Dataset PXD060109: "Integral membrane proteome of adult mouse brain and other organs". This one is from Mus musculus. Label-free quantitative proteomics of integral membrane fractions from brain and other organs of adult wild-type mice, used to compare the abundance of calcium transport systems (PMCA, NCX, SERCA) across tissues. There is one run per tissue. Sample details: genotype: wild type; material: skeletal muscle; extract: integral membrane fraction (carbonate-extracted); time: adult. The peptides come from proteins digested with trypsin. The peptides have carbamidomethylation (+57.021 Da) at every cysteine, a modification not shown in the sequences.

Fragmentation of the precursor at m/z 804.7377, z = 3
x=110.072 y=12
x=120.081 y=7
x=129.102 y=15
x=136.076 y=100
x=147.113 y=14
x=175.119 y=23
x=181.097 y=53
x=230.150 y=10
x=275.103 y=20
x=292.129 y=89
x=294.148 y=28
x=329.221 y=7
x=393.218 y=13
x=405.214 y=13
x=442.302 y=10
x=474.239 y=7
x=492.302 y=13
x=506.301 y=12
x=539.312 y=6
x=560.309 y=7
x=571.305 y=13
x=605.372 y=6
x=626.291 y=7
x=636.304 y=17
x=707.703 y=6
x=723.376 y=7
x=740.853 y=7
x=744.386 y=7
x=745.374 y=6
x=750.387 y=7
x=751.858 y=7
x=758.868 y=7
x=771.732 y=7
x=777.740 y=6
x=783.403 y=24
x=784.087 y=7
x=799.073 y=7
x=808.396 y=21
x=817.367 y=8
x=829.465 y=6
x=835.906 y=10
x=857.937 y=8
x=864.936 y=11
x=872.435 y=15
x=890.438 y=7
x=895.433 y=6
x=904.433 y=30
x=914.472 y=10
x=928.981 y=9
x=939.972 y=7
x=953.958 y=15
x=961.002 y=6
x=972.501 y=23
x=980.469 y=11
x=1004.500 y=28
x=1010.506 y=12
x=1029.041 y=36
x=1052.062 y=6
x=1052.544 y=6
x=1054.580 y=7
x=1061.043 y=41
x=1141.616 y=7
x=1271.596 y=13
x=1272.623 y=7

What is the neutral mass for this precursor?
Mass (neutral) 2411.191 Da, computed as (m/z − 1.00728) × 3.

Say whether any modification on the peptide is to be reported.
Yes. On the peptide: oxidation on M19.

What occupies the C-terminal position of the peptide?
K (lysine).

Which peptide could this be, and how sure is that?
YQLSIHEREDSPQSHVLVM(+15.99)K
P(correct): 99%

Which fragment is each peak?
147.113 = y(1), 294.148 = y(2), 393.218 = y(3), 506.301 = y(4), 605.372 = y(5), 829.465 = y(7), 1054.580 = y(9), 1141.616 = y(10), 571.305 = y(10)^2+, 961.002 = y(16)^2+, 1004.500 = y(17)^2+, 1061.043 = y(18)^2+, 707.703 = y(18)^3+, 750.387 = y(19)^3+, 292.129 = b(2), 405.214 = b(3), 1271.596 = b(10), 636.304 = b(10)^2+, 835.906 = b(14)^2+, 904.433 = b(15)^2+, 953.958 = b(16)^2+, 1010.506 = b(17)^2+, 129.102 = y(1)-18, 230.150 = y(2)-64, 329.221 = y(3)-64, 442.302 = y(4)-64, 928.981 = y(16)-64^2+, 972.501 = y(17)-64^2+, 1029.041 = y(18)-64^2+, 1052.544 = y(18)-17^2+, 275.103 = b(2)-17, 474.239 = b(4)-18, 895.433 = b(15)-18^2+, 783.403 = precursor-64^3+, 799.073 = precursor-17^3+, 110.072 = Imm-H, 136.076 = Imm-Y